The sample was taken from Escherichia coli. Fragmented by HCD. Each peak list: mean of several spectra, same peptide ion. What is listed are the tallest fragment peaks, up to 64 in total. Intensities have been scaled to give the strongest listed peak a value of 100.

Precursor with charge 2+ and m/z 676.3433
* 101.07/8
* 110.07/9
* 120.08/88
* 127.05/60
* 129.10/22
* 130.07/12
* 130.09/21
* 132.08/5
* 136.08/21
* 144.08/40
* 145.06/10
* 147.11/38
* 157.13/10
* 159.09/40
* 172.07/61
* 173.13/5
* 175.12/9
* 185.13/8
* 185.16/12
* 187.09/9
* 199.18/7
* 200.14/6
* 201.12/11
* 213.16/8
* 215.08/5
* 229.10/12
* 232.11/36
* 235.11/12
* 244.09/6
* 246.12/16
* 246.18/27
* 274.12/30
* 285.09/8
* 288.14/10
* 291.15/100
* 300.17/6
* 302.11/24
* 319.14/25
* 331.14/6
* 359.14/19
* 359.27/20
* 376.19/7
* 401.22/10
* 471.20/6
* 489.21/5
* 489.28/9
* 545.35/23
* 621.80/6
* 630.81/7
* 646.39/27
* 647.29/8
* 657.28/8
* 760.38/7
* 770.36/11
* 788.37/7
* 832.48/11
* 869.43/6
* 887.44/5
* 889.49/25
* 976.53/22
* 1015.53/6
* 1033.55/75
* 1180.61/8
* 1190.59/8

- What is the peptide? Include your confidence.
  [Carbamidomethyl]-NFGSGWTWLVK (confidence 99%)

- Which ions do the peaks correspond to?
  147.11,y1
246.18,y2
359.27,y3
545.35,y4
646.39,y5
832.48,y6
889.49,y7
976.53,y8
1033.55,y9
1180.61,y10
172.07,b1
319.14,b2
129.10,y1-18
130.09,y1-17
1015.53,y9-18
302.11,b2-17
359.14,b3-17
144.08,a1
291.15,a2
127.05,GS-18 internal
145.06,GS internal
185.16,LV-28 internal
213.16,LV internal
288.14,WT internal
300.17,WL internal
331.14,SGW internal
401.22,TWL internal
120.08,imm F
159.09,imm W